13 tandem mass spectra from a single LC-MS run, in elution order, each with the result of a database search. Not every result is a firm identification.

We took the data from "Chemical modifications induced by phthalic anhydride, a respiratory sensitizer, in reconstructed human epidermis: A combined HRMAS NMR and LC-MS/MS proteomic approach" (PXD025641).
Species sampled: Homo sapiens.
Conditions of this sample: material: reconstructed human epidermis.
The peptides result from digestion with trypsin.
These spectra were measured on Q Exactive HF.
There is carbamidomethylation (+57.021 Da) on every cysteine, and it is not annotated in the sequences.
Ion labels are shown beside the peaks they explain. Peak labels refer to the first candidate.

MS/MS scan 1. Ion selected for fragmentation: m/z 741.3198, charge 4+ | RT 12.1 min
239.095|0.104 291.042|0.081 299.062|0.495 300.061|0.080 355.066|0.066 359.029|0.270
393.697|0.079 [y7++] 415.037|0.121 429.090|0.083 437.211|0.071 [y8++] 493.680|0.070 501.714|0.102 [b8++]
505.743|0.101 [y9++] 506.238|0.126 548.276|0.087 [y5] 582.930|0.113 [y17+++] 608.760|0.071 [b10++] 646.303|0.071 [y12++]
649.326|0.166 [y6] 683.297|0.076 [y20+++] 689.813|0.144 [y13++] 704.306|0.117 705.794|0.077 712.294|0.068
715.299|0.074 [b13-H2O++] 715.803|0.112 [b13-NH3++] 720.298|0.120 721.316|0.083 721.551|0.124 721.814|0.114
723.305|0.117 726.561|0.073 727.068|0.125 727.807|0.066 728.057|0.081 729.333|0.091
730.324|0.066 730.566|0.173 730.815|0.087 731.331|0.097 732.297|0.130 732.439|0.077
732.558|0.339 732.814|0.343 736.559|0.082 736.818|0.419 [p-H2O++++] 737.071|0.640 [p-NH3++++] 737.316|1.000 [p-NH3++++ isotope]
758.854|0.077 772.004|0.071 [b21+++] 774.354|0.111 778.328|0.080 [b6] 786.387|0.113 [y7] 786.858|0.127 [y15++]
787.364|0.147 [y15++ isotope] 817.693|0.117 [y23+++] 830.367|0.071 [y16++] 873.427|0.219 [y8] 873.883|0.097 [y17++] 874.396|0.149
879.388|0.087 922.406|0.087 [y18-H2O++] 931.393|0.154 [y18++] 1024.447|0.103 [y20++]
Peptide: (+26.02)-QGYHHEHSVDSSGHSGSHHSHTTSQGR - fair

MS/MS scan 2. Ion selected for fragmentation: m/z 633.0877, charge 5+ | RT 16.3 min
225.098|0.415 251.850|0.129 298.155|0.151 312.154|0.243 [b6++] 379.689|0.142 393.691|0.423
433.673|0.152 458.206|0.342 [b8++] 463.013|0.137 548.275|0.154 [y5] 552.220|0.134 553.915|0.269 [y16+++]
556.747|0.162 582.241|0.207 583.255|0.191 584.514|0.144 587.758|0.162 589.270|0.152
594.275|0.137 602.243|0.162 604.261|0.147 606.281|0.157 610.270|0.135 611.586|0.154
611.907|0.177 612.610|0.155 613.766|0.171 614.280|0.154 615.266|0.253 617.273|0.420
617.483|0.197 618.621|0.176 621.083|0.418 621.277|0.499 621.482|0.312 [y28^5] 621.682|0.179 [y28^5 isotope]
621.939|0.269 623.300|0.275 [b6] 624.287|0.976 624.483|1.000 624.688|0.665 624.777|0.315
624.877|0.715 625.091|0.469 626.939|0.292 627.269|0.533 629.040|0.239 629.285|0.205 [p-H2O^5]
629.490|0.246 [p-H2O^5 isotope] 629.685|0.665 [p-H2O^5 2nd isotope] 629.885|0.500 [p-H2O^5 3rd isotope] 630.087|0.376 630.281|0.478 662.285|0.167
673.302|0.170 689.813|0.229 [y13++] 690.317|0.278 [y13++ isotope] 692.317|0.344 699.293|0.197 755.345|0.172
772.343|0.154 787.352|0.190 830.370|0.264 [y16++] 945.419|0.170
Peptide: GRQGSHYEQ(+0.98)SVDRSGHSGSHHSHTTSQGR via the M+1 peak - tentative; GRQGSHYEQSVDRSGHSGSHHSHTTSQGR via the M+2 peak - speculative; GRQ(+0.98)GSHYEQSVDRSGHSGSHHSHTTSQGR via the M+1 peak - speculative
Deamidation and a 13C precursor both add about 1 Da.

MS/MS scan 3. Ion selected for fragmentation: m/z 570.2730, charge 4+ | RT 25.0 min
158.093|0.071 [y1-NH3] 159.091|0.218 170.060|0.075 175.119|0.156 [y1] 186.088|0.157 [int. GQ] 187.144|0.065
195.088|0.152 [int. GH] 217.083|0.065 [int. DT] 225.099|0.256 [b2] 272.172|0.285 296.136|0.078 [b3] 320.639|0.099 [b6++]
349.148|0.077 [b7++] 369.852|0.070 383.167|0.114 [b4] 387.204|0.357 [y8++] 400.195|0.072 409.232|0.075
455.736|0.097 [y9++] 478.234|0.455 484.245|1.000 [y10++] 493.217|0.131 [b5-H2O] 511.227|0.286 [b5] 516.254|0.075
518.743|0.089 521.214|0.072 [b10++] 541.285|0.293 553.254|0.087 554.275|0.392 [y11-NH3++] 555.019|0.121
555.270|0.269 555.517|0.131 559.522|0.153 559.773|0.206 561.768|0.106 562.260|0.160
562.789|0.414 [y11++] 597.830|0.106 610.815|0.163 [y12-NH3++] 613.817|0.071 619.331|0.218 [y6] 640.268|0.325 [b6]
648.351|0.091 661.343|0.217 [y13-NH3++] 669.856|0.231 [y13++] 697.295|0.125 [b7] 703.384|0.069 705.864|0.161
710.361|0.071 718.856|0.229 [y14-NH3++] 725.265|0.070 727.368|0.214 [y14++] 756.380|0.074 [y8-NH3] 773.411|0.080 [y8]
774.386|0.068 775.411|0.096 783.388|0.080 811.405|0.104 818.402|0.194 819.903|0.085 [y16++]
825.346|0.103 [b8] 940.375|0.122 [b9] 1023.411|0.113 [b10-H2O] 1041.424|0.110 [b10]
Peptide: HSASQEGQDTIR(+0.98)GHPGSSRGGR - good

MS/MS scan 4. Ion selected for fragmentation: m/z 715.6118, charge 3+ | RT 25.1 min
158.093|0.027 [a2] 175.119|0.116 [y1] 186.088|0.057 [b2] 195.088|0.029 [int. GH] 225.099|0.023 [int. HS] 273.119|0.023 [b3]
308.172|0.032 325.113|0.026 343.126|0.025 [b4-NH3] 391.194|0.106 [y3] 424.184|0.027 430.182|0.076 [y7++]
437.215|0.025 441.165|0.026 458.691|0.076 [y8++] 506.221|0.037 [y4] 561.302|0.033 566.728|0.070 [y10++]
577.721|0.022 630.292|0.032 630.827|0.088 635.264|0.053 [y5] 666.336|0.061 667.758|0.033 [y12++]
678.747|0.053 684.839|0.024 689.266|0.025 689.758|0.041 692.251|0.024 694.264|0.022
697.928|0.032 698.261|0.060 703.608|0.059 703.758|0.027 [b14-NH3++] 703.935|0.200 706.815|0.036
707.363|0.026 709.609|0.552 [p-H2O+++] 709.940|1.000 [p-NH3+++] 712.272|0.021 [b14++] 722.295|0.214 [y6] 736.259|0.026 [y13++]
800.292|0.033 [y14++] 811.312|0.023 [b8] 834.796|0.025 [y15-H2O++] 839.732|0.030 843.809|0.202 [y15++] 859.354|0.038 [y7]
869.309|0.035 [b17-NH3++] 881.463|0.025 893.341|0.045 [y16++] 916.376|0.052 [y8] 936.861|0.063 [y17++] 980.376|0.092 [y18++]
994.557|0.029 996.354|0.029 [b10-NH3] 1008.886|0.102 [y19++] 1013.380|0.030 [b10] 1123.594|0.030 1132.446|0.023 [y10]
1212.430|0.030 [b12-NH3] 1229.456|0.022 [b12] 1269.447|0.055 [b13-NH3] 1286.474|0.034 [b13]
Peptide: QGSSVSQDSDSEGHSEDSER with a sodium ion in place of a proton (+21.982 Da) (unlocalised) - good

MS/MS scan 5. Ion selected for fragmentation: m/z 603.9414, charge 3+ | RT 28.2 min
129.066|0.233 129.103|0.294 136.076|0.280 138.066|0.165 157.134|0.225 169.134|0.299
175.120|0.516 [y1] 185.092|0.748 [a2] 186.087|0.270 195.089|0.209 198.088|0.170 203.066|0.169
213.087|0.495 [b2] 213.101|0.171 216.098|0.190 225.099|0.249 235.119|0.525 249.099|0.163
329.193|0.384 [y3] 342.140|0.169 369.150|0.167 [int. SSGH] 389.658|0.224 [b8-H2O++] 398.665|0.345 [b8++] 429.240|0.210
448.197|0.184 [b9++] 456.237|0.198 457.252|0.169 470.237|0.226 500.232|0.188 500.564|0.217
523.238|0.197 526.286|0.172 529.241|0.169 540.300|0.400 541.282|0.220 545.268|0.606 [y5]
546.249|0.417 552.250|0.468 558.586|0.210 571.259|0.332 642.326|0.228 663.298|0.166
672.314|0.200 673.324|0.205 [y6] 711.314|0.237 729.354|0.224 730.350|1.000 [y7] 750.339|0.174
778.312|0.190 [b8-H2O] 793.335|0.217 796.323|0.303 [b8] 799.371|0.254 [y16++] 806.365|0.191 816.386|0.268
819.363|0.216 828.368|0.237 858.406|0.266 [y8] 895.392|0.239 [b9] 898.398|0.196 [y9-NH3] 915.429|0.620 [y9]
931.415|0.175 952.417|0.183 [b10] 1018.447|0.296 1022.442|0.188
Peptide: (+26.02)-ADSSGHSQVGQGQSEGPR - tentative

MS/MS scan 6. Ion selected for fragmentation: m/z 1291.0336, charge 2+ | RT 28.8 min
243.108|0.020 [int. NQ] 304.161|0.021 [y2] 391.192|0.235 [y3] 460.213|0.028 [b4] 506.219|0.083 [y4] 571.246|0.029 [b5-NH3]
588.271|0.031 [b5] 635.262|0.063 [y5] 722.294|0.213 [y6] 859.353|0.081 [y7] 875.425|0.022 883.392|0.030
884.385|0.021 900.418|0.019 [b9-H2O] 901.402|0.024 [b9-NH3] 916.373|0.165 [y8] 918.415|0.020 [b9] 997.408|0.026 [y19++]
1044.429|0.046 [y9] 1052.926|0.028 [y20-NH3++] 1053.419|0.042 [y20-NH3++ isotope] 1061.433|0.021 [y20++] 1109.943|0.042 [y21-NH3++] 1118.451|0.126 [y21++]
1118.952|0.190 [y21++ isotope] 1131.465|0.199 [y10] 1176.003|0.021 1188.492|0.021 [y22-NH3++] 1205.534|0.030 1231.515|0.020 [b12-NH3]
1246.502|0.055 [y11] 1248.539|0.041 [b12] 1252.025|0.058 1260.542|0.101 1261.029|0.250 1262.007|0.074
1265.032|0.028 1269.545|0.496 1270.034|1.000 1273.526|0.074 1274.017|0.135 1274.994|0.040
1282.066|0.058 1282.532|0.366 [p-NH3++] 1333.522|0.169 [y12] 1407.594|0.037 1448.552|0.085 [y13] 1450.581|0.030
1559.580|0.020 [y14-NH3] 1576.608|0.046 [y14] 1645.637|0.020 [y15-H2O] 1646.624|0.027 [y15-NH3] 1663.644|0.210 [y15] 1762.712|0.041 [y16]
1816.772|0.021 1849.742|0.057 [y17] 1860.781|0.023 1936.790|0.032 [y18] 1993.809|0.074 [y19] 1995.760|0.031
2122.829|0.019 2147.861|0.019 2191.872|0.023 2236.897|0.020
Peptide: TSR(+0.98)NQGSSVSQDSDSQGHSEDSER - good

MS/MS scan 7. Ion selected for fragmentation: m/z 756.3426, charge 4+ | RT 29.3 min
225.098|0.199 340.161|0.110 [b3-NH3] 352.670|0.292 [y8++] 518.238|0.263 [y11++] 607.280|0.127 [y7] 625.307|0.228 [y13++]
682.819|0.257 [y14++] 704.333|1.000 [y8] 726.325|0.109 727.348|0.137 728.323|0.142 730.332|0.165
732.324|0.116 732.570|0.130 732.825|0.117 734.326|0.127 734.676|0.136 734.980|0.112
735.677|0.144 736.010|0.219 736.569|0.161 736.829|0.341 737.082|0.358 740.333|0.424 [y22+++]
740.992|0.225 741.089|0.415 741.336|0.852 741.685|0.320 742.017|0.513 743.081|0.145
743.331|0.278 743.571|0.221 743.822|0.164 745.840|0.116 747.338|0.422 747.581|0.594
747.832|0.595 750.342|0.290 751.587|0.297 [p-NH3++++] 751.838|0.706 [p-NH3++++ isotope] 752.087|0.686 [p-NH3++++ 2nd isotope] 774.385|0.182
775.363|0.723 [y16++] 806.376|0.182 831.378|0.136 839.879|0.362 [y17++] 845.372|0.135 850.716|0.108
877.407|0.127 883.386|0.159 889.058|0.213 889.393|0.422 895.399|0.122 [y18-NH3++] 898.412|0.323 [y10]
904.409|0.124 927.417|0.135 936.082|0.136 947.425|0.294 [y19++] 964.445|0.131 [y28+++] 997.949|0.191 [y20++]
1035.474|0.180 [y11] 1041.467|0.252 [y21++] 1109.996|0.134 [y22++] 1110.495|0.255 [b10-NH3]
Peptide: Q(+0.98)ARDSSRHSTSQEGQDTIHGHPGSSSGGR via the M+2 peak - good

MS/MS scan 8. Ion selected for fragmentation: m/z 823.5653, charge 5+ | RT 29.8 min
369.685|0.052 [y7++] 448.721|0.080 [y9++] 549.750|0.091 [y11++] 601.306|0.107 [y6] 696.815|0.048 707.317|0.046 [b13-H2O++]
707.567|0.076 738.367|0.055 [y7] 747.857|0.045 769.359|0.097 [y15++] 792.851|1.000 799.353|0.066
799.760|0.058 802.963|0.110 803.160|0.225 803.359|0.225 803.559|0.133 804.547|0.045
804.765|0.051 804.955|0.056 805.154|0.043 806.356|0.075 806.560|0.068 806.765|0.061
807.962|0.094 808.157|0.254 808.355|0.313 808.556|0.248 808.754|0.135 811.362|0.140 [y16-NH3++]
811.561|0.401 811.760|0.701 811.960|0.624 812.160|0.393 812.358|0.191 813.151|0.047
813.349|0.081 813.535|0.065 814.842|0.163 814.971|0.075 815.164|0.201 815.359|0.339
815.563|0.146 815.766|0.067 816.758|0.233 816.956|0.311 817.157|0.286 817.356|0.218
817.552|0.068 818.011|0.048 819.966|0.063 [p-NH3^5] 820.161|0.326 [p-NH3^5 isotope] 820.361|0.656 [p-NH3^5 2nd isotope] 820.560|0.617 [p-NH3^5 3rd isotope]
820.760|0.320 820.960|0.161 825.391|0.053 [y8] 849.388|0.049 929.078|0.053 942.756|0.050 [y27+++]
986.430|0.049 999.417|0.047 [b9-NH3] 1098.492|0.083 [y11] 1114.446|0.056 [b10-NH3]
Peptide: QGSYHEQSVDRSGHSGYHHSHTTPQ(+0.98)GRSDASHGQSGPR via the M+1 peak - tentative; Q(+0.98)GSYHEQSVDRSGHSGYHHSHTTPQGRSDASHGQSGPR via the M+1 peak - speculative

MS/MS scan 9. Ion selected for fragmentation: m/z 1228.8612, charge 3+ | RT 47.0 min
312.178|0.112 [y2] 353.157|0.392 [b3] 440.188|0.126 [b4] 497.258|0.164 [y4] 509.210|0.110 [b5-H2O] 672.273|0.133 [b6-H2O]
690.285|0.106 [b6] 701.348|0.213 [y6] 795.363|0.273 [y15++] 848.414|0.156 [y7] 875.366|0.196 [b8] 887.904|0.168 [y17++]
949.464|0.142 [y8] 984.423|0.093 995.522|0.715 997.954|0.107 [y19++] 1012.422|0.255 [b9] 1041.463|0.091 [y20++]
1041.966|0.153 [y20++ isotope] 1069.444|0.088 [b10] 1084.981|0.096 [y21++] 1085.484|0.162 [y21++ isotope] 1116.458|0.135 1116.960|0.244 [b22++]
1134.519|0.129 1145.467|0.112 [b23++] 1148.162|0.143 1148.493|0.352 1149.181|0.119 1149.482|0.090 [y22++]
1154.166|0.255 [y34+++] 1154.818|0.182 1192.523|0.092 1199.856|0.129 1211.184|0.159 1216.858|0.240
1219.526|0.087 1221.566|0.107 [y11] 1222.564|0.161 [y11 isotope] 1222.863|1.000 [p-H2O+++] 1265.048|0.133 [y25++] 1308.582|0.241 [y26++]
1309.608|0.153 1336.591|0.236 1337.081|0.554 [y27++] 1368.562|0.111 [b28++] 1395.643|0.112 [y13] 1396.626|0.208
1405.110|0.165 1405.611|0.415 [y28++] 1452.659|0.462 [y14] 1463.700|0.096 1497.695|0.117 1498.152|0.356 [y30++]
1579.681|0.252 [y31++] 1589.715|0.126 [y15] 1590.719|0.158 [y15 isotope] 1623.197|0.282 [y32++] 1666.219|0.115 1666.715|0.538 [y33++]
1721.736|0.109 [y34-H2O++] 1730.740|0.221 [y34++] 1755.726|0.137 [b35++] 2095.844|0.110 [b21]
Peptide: SHQSSYGQHGSGSSQ(+0.98)SSGYGQHGSSSGQTFGFGQHR - fair; SHQSSYGQHGSGSSQSSGYGQHGSSSGQTFGFGQHR via the M+1 peak - speculative
Deamidation and a 13C precursor both add about 1 Da.

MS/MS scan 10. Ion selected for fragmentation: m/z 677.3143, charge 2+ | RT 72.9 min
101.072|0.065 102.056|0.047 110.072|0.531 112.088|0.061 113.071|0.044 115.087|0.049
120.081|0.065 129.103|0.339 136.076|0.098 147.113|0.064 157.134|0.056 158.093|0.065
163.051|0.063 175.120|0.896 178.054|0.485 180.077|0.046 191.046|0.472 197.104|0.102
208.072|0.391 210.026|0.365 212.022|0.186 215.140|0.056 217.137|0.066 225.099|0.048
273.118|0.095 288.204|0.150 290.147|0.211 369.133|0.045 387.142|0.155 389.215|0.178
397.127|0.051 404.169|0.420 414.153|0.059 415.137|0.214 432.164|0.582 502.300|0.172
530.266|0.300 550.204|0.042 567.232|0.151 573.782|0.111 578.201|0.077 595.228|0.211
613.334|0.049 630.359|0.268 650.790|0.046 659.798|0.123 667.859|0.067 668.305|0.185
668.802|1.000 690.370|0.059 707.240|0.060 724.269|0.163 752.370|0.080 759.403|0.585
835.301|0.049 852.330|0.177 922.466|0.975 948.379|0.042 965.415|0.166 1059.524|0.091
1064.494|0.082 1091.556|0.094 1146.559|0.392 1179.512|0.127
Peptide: no confident match

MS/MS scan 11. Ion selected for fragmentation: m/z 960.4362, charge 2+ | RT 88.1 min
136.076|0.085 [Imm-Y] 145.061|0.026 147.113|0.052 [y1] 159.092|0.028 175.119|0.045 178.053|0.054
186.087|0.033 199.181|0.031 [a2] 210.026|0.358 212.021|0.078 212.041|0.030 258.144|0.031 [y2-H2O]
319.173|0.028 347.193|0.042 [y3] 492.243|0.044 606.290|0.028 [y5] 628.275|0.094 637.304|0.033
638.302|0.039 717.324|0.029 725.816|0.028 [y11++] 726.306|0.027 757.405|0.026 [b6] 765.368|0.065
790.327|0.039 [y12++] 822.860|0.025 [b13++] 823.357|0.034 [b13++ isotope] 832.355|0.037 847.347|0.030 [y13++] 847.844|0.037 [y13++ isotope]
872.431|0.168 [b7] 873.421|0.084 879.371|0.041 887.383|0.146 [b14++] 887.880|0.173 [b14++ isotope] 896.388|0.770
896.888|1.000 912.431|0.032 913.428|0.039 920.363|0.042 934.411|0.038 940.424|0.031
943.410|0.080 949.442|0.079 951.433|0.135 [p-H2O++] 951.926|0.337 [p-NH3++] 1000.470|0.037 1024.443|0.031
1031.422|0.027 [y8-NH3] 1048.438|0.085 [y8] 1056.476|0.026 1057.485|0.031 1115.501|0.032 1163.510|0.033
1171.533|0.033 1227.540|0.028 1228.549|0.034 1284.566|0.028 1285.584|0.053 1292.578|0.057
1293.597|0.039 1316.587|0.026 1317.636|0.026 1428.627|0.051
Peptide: ILNEMRDQYEQMAEK plus a sodium ion in place of a proton (+21.982 Da), site not determined - good

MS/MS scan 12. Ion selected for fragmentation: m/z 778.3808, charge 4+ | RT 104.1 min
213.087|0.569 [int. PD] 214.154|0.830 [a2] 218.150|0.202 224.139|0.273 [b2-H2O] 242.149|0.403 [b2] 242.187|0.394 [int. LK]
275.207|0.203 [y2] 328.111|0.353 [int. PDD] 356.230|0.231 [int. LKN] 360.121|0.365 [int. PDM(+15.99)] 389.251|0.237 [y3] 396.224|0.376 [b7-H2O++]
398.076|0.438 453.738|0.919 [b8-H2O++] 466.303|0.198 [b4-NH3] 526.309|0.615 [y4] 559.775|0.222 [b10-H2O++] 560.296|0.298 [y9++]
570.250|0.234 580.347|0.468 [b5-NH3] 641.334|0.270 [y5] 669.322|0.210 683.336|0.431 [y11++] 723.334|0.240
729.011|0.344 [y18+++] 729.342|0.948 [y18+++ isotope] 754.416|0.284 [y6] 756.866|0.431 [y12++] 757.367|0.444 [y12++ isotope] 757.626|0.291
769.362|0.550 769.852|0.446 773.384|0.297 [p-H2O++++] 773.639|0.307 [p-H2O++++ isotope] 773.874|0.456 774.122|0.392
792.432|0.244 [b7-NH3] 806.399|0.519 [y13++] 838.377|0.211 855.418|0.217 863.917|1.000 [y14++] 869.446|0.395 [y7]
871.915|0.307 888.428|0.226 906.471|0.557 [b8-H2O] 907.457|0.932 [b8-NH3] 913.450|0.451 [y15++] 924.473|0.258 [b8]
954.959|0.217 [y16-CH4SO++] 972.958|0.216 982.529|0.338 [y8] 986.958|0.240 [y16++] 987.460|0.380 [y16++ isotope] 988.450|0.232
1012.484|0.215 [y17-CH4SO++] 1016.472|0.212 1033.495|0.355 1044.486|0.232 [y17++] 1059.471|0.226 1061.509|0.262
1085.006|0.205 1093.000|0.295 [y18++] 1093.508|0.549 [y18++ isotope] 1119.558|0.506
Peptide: QILKNPDDPDM(+15.99)VDVFMDHLDIDHNKK via the M+2 peak - good

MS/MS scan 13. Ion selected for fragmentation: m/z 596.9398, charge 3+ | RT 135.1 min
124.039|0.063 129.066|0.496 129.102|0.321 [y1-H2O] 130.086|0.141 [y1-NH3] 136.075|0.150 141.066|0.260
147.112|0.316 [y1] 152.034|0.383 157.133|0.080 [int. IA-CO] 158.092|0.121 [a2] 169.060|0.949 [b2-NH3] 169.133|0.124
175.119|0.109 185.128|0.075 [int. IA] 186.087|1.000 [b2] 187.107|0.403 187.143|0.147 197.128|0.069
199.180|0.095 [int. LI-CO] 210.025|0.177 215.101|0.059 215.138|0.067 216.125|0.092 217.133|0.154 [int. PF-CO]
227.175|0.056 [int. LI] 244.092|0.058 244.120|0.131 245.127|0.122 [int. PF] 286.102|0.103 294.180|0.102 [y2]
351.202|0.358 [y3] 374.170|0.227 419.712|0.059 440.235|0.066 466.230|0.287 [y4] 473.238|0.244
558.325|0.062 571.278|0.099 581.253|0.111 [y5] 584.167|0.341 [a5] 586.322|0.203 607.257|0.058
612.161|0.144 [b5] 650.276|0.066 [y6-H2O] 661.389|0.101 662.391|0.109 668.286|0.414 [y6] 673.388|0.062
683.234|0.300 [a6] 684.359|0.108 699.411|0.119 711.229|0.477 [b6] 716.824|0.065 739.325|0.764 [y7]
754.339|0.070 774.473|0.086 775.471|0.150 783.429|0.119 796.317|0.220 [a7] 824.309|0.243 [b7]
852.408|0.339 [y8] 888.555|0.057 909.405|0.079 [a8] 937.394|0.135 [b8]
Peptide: GQPFEVLIIASDDGFK plus an iron(III) ion in place of three protons (+52.911 Da), site not determined - good